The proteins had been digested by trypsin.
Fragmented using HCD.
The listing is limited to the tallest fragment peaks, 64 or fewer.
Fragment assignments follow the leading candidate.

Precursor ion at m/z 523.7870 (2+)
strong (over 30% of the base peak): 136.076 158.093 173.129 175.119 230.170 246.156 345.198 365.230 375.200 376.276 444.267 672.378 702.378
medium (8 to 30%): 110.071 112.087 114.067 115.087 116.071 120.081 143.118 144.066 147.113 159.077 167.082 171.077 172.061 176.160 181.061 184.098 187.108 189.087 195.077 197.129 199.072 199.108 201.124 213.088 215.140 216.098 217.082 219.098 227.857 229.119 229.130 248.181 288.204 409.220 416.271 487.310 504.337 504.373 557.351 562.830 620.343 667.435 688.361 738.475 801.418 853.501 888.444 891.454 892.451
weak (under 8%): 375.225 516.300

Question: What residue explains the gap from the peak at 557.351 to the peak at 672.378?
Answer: Taking the difference yields 115.027, in agreement with aspartate (D), residue mass 115.027.

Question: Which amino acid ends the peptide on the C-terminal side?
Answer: R, arginine.

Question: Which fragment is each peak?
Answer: 112.087 Imm-R-NH3; 158.093 y1-NH3; 175.119 y1; 229.130 y2-NH3; 230.170 intact tag; 246.156 y2; 345.198 b1; 375.200 y3; 416.271 a2; 444.267 b2; 557.351 b3; 672.378 b4; 702.378 y6; 801.418 b5

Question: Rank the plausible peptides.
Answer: [TMT6plex]-DVLDEAR
Match confidence: 0.99
Competing matches: none

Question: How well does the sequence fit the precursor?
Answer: Calculation gives m/z 523.7876, hence an error of -1.2 ppm.

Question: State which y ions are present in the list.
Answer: y1, y2, y3 and y6.